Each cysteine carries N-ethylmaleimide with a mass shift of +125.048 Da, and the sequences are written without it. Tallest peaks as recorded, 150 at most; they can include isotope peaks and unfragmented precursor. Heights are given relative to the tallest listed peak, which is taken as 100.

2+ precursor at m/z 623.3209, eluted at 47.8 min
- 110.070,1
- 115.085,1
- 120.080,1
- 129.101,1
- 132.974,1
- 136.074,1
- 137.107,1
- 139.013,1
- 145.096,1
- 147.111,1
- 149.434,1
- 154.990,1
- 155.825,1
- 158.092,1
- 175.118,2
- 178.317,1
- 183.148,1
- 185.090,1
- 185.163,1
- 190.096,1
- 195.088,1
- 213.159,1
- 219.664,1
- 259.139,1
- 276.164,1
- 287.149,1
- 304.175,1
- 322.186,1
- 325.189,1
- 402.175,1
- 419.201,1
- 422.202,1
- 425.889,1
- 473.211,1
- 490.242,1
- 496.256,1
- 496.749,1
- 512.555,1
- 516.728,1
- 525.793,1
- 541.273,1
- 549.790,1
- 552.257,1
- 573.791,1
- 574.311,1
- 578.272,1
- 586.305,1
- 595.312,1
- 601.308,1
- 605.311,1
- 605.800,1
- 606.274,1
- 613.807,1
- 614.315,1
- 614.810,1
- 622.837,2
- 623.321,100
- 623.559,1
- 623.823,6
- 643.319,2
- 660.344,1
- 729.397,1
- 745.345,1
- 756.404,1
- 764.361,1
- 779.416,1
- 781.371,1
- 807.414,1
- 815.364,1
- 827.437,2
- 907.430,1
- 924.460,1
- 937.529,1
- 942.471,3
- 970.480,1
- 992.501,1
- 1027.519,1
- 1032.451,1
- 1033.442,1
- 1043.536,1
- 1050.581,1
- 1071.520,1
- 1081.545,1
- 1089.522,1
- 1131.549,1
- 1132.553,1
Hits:
1. FRDAIGFYTR, confident
Modifications: none; Elemental formula: C58H84N16O15; Matched intensity: 86%; Bonds covered: 9 of 9; Neutral mass: 1244.627 Da
Fragment assignments: y1 at 175.118; y2 at 276.164; y4 at 586.305; y5 at 643.319; y6 at 756.404; y7 at 827.437; y8 at 942.471; y9 2+ at 549.790; b2 at 304.175; b3 at 419.201; b4 at 490.242; b6 at 660.344; b7 at 807.414; b8 at 970.480; b9 at 1071.520; y1-NH3 at 158.092; y2-NH3 at 259.139; y3-NH3 at 422.202; y8-H2O at 924.460; y9-NH3 at 1081.545; y9-NH3 2+ at 541.273; b2-NH3 at 287.149; b3-NH3 at 402.175; b4-NH3 at 473.211; a7 at 779.416; a9 at 1043.536; precursor-H2O 2+ at 614.315; precursor 2+ at 623.321; imm. F at 120.080; imm. Y at 136.074; precursor 2+ isotope at 623.823

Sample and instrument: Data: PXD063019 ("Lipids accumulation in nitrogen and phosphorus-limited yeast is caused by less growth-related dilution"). Species in the dataset: Yarrowia lipolytica and Rhodotorula toruloides. Proteins were proteolysed with trypsin. Fragmentation | HCD.